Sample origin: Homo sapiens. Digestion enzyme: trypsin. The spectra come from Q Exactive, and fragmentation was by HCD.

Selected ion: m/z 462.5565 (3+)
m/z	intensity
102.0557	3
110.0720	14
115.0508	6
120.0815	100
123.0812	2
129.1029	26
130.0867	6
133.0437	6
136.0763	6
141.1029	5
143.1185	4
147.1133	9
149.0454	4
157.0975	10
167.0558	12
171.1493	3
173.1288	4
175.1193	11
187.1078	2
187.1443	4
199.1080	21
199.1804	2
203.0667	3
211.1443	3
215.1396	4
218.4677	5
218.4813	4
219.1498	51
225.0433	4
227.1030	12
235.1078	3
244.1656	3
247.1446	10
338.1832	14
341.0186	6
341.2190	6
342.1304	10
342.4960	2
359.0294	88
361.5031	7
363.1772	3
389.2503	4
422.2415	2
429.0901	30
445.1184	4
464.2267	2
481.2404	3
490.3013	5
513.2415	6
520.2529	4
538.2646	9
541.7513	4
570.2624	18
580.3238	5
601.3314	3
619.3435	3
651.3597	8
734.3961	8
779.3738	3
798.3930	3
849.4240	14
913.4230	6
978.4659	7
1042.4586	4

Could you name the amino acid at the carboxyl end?
Arginine [R].

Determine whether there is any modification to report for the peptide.
Yes. On the peptide: oxidation on M6 and a diglycine remnant of ubiquitin on K8.

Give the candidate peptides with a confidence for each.
VFPEDM(+15.99)AK(+114.04)YR
Reliability: firm
Next best: none found

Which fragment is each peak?
y1+ 175.12
y2+ 338.18
y3+ 580.32
y4+ 651.36
y5+ 798.39
y6+ 913.42
y7+ 1042.46
y8++ 570.26
b2+ 247.14
y5-CH4SO+ 734.40
y6-CH4SO+ 849.42
y7-CH4SO+ 978.47
y8-CH4SO++ 538.26
a2+ 219.15
internal-PED 342.13
immonium E 102.06
immonium F 120.08
immonium Y 136.08

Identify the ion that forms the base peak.
The m/z 120.0815 peak is immonium F, meaning the immonium ion of phenylalanine.